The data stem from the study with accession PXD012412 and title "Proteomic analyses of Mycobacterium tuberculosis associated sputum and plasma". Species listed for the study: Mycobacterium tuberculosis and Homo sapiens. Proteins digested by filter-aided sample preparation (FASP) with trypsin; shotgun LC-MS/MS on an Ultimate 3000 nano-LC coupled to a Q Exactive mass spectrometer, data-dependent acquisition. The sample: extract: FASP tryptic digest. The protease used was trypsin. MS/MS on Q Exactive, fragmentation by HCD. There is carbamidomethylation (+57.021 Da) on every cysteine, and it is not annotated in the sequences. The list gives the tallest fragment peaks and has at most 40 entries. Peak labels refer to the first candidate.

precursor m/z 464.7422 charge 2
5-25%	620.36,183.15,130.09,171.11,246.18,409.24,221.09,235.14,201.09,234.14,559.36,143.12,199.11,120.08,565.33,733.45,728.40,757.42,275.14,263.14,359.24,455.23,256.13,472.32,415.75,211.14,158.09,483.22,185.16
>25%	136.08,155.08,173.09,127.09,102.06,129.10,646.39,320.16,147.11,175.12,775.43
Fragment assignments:
147.11: y1 +K
246.18: y2 +V
409.24: y3 +Y
565.33: y5 +GV
728.40: y6 +Y
201.09: b2 +AE
129.10: y1-H2O
130.09: y1-NH3
173.09: a2
320.16: internal YGV
483.22: internal YGVY
102.06: imm(E)
136.08: imm(Y)
Best candidate: AEYGVYVK (confident, 99%)
Elemental formula: C44H65N9O13
Intensity explained: 46%
Backbone bonds with an ion: 5 of 7
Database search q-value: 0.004
Neutral mass: 927.470 Da
Order not shown by the fragments: A1-E2, G4-V5